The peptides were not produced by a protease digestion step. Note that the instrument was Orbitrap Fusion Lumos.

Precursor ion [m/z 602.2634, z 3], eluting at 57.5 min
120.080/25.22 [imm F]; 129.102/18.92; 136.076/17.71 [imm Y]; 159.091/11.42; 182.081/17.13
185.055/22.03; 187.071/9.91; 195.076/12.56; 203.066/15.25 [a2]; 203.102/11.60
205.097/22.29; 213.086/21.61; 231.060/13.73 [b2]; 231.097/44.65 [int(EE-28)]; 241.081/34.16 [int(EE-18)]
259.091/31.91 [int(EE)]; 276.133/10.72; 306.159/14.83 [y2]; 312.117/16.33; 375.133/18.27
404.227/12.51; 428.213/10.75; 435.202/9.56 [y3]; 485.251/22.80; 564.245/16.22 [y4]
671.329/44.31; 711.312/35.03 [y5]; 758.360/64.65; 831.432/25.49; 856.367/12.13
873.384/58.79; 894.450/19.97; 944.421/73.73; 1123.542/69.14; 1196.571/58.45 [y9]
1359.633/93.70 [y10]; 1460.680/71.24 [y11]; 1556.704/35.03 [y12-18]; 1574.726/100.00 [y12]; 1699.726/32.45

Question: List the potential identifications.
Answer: DDNTYSRELFEEMR (prob. 99%)

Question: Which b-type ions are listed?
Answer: b2.

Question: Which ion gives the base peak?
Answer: m/z 1574.726 is identified as y12, representing the last 12 residues (NTYSRELFEEMR), charge 1+.

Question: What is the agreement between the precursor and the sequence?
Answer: The theoretical value, m/z 602.2651, yields a relative error of -2.8 ppm.

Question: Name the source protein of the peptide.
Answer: Galactosylgalactosylxylosylprotein 3-beta-glucuronosyltransferase 3 (B3GAT3, O94766), residues 195 to 208.